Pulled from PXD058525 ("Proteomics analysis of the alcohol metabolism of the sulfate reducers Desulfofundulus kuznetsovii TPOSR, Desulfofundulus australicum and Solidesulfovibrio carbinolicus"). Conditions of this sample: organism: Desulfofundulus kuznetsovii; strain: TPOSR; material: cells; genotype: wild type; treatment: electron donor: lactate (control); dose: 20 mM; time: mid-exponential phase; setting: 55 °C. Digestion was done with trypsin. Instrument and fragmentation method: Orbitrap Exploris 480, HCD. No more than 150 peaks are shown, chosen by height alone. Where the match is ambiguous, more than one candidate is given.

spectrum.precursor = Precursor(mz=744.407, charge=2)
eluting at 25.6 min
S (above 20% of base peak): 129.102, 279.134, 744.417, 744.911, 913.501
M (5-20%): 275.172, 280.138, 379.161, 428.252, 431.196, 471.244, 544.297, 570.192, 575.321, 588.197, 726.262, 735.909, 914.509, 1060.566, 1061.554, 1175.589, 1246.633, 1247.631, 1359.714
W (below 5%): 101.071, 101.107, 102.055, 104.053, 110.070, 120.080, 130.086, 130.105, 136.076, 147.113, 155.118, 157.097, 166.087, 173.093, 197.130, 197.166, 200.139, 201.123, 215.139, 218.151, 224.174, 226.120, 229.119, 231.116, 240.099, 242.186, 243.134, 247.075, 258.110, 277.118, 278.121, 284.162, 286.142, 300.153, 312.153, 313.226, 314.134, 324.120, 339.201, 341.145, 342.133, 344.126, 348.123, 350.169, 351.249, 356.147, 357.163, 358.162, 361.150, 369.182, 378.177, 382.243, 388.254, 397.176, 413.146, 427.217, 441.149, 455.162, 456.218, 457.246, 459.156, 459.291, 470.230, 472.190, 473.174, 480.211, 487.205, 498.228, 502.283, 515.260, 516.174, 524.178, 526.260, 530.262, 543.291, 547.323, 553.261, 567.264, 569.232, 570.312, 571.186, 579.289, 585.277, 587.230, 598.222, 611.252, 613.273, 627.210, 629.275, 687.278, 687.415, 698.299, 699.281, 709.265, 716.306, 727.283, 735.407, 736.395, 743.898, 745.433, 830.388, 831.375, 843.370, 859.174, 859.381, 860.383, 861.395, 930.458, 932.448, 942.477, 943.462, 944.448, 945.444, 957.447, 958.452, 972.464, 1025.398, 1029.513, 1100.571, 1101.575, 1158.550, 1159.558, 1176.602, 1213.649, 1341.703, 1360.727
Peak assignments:
| m/z | ion |
|---|---|
| 129.102 | y1-H2O |
| 913.501 | y9 |
| 1246.633 | y12 |
| 1060.566 | y10 |
| 1247.631 | y12 13C |
| 1359.714 | y13 |
| 575.321 | b5 |
| 1175.589 | y11 |
| 428.252 | b4 |
| 914.509 | y9 13C |
| 431.196 | int(ADFP) |
| 275.172 | y3 |
| 1100.571 | b10 |
| 388.254 | y4 |
| 147.113 | y1 |
| 358.162 | int(EEV) |
| 1360.727 | y13 13C |
| 1029.513 | b9 |
| 459.291 | y5 |
| 1176.602 | y11 13C |
| 242.186 | b2 |
| 735.407 | p-H2O^2 |
| 1213.649 | b11 |
| 120.080 | imm. F |
| 101.107 | a1 |
| 515.260 | b9^2 |
| 687.415 | y7 |
| 313.226 | b3 |
| 547.323 | a5 |
| 930.458 | b8 |
| 1341.703 | b13 |
| 102.055 | imm. E |
| 356.147 | int(PEE) |
| 218.151 | y2 |
| 1101.575 | b10 13C |
| 457.246 | y9^2 |
| 224.174 | b2-H2O |
| 130.105 | y1-H2O 13C |
| 200.139 | y2-H2O |
| 201.123 | y2-NH3 |
| 130.086 | y1-NH3 |
| 579.289 | y11-H2O^2 |
Potential peptides:
1. KLADFPEEVALGAK, confident, 99%
Matched intensity: 33%
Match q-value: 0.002
Neutral mass: 1486.799 Da